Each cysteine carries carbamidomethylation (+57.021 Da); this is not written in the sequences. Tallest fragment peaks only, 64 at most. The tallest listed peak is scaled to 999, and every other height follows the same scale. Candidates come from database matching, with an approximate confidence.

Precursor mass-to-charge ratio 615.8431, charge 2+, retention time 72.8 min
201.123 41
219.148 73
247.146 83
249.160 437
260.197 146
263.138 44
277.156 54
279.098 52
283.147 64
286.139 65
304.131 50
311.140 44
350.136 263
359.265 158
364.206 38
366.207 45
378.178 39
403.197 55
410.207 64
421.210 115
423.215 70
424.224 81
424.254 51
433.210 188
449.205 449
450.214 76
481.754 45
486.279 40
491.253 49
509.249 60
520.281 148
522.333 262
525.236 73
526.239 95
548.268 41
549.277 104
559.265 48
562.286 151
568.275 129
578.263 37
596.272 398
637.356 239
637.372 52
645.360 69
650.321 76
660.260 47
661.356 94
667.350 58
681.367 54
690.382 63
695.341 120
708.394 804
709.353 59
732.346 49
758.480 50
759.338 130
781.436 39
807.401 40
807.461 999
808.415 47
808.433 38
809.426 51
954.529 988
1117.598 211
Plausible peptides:
  IYFVADYVLK	0.99
Modifications: none
Chemical formula: C62H91N11O15
Calculated monoisotopic mass: 1229.6696 Da
Matched intensity: 67%
Backbone bonds with an ion: 8 of 9
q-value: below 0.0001
Residues whose order the peaks leave open: L9-K10
Annotated peaks: 219.15 -> int(FV-CO) | 247.15 -> int(FV) | 249.16 -> a2 | 260.20 -> y2 | 263.14 -> int(YV) | 277.16 -> b2 | 279.10 -> int(DY) | 283.15 -> int(YF-CO) | 286.14 -> int(VAD) | 311.14 -> int(YF) | 350.14 -> int(ADY) | 359.27 -> y3 | 410.21 -> int(YFV) | 424.22 -> b3 | 433.21 -> int(FVAD) | 449.21 -> int(VADY) | 491.25 -> int(DYVL) | 522.33 -> y4 | 637.36 -> y5 | 690.38 -> y6-H2O | 708.39 -> y6 | 709.35 -> b6 | 807.46 -> y7 | 954.53 -> y8 | 1117.60 -> y9

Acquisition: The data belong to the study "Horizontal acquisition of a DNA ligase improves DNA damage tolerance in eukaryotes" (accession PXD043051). Derived from Adineta vaga. Recorded for this sample: material: whole animal soluble protein extract. Enzyme: trypsin. What were the spectra measured on? timsTOF Pro.